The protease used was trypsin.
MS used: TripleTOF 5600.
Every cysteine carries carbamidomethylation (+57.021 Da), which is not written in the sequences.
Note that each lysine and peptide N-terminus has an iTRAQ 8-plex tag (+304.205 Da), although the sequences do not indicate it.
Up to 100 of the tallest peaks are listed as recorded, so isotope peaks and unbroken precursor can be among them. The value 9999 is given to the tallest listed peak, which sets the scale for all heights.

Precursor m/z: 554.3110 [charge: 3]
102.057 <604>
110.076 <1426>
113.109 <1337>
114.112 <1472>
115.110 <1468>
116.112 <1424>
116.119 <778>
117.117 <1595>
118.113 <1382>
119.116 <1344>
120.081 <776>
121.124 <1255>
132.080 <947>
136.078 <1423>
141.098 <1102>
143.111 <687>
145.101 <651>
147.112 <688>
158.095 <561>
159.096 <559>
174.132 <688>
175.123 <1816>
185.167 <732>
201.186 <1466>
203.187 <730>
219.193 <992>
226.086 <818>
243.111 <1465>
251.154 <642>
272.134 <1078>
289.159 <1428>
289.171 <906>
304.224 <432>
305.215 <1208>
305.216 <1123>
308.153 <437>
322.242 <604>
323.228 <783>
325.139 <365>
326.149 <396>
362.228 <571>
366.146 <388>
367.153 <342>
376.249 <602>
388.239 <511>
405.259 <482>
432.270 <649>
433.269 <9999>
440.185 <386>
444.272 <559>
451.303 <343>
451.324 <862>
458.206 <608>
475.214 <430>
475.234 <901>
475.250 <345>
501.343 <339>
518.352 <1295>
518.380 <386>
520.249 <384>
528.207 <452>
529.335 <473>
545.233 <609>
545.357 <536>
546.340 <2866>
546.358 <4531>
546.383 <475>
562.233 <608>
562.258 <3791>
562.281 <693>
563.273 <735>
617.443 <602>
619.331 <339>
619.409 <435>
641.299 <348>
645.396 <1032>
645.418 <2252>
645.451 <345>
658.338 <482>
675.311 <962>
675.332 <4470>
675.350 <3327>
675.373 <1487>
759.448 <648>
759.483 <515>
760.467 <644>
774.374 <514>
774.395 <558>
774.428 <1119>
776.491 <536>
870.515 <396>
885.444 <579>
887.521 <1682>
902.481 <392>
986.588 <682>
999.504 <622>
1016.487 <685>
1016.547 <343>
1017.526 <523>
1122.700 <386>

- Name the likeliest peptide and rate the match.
  QLVNQVISGENR
Assignment confidence: 99%
Competing matches: none close

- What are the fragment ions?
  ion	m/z
y2	289.159
y4	475.234
y5	562.258
y6	675.350
y7	774.395
y8	902.481
y9	1016.487
b1	433.269
b2	546.358
b3	645.418
b5	887.521
b6	986.588
y1-NH3	158.095
y2-NH3	272.134
y4-NH3	458.206
y5-NH3	545.233
y8-NH3	885.444
y9-NH3	999.504
b2-NH3	529.335
b5-NH3	870.515
a2	518.352
reporter	113.109
reporter	114.112
reporter	115.110
reporter	116.112
reporter	116.119
reporter	117.117
reporter	118.113
reporter	119.116

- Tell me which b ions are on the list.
  b1, b2, b3, b5 and b6.

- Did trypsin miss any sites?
  Zero missed sites.

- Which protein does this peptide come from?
  Major facilitator superfamily (MFS) profile domain-containing protein (Ahy_A06g030758, A0A445CXA7), residues 282 to 293 (shared; other genes: 1).

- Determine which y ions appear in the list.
  y2, y4, y5, y6, y7, y8 and y9.